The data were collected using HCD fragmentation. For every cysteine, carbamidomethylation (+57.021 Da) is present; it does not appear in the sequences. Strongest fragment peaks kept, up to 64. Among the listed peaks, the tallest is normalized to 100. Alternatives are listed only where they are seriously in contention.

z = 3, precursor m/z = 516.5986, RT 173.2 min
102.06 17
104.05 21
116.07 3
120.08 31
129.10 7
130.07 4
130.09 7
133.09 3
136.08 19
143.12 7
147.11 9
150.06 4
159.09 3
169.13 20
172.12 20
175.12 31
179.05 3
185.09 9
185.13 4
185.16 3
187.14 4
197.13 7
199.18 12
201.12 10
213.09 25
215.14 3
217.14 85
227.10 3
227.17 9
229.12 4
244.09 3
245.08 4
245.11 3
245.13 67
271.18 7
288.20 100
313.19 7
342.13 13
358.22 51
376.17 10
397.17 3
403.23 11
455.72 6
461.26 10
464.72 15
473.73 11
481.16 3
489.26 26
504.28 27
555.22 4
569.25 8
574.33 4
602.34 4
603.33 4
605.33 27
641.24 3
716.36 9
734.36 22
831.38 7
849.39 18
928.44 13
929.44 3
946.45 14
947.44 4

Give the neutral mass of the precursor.
With 1.00728 as the proton mass, (m/z − 1.00728) × 3 = 1546.774 Da.

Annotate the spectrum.
102.06  E immonium
104.05  M immonium
175.12  y1
185.09  internal-PD-28
199.18  internal-II-28
201.12  internal-DL-28
213.09  internal-PD
217.14  a2
227.17  internal-II
229.12  internal-DL
245.08  internal-DE
245.13  b2
271.18  y2-17
288.20  y2
342.13  internal-PDE
358.22  b3
403.23  y3
461.26  a4
464.72  y8-18^2+
473.73  y8^2+
489.26  b4
504.28  y4
602.34  b5
605.33  y5
716.36  y6-18
734.36  y6
831.38  y7-18
849.39  y7
928.44  y8-18
946.45  y8

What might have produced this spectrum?
MIIMLPDETTDLR, 99%